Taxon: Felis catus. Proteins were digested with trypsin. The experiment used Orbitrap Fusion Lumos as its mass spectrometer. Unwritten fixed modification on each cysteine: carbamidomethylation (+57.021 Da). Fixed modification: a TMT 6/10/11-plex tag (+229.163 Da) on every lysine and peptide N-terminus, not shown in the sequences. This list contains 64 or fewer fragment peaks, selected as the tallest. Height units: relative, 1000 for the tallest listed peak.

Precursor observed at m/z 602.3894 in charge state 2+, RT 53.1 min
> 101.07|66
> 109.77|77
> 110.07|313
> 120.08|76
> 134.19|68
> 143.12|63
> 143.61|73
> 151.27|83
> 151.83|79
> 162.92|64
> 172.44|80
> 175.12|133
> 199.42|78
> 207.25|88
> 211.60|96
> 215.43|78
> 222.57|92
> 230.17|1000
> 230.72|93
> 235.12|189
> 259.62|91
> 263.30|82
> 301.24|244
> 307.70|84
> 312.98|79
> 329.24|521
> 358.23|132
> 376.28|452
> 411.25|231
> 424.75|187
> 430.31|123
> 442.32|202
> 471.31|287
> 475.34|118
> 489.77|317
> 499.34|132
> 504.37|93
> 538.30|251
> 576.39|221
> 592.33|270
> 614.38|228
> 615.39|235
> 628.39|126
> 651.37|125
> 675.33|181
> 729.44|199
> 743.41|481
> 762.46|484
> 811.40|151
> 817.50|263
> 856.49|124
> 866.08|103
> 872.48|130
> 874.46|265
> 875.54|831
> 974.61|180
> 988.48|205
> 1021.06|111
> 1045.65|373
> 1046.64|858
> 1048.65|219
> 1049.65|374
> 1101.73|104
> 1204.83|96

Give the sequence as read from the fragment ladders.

Since the precursor at m/z 602.3894 has charge 2+, its neutral mass is 1202.764 Da.

Here is the y series, read from the C-terminus and starting from water plus a proton (19.018):
y1 376.28: +357.26 = K(+229.16)
y2 475.34: +99.06 = V
y3 576.39: +101.05 = T
y? 762.46: +186.07 = a mass that would fit W, or A + D, or E + G
y? 875.54: +113.08 = L/I
MH+ exceeds the last y ion by 328.23, corresponding to V with the terminal +229.16

b series read N-terminus first; origin at a proton (1.007):
b1 329.24: +328.23 = V with the terminal +229.16
b2 442.32: +113.08 = L/I
b3 499.34: +57.02 = G
b4 628.39: +129.05 = E
b5 729.44: +101.05 = T
MH+ - H2O - last b ion: 456.32 = a mass that would fit K(+229.16) + V

Spectrum assigned to VLGETVK (calc. 1202.764 Da). The steps do not tell L from I, so the letters chosen there are not shown by the ladders.

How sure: confident, 99%
Labelled peaks: 376.28 y1 +K, 475.34 y2 +V, 576.39 y3 +T, 762.46 y5 +GE, 875.54 y6 +L, 329.24 b1 +V, 442.32 b2 +L, 499.34 b3 +G, 628.39 b4 +E, 729.44 b5 +T, 301.24 a1, 230.17 whole tag